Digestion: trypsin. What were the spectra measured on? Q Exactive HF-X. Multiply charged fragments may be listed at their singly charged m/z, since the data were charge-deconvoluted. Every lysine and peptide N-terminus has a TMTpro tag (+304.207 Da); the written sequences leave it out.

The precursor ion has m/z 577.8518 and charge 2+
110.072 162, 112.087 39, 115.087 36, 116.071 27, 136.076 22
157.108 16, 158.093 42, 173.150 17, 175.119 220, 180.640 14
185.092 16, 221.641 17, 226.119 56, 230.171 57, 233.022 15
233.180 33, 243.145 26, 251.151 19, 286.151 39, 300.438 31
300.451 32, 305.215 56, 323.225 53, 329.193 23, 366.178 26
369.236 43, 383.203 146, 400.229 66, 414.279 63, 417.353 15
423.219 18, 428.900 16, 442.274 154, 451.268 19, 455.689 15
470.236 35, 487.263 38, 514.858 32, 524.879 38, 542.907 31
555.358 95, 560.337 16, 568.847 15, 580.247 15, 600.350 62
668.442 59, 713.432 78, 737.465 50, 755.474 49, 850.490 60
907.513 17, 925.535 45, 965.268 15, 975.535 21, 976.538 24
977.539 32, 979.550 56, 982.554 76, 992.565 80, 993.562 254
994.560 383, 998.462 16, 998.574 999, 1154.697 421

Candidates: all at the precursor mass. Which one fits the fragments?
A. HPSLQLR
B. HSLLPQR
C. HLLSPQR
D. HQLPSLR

Candidate C.

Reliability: 0.98
Peak annotations: y1 +R 175.119 | y3 +PQ 400.229 | y4 +S 487.263 | y5 +L 600.350 | y6 +L 713.432 | b1 +H 442.274 | b2 +L 555.358 | b3 +L 668.442 | b4 +S 755.474 | y1-H2O 157.108 | y1-NH3 158.093 | y2-NH3 286.151 | y3-NH3 383.203 | y4-NH3 470.236 | b4-H2O 737.465 | b4-H2O^2 369.236 | a1 414.279 | precursor-H2O^2 568.847 | precursor 1154.697 | H immonium 110.072 | R-NH3 immonium 112.087 | cleaved tag 305.215